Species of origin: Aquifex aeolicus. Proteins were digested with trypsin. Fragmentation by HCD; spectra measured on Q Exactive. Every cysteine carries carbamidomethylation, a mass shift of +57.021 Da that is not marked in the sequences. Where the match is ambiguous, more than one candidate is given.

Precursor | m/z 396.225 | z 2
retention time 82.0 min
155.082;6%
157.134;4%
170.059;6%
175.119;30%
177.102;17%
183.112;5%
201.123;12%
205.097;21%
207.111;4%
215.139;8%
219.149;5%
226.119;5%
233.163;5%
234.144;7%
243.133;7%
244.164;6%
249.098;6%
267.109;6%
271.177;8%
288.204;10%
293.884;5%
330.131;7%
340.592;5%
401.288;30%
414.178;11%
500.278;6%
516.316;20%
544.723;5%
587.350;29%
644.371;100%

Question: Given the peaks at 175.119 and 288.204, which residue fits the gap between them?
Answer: Measured gap 113.085 versus residue mass 113.084: a match to leucine or isoleucine (L/I).

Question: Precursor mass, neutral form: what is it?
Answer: 790.435 Da, where the mass equals 2 times (m/z − 1.00728).

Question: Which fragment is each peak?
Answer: 644.371 y6, 175.119 y1, 401.288 y3, 587.350 y5, 205.097 b2, 516.316 y4, 177.102 a2, 288.204 y2, 271.177 y2-NH3

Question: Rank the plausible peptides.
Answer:
* FGADILR	99%

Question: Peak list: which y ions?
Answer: y1, y2, y3, y4, y5 and y6.

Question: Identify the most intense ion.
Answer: That peak, m/z 644.371, is y6: the last 6 residues (GADILR), charge 1+.

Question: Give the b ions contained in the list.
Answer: b2.

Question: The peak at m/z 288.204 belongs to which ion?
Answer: m/z 288.204 = y2; the last 2 residues (LR), charge 1+.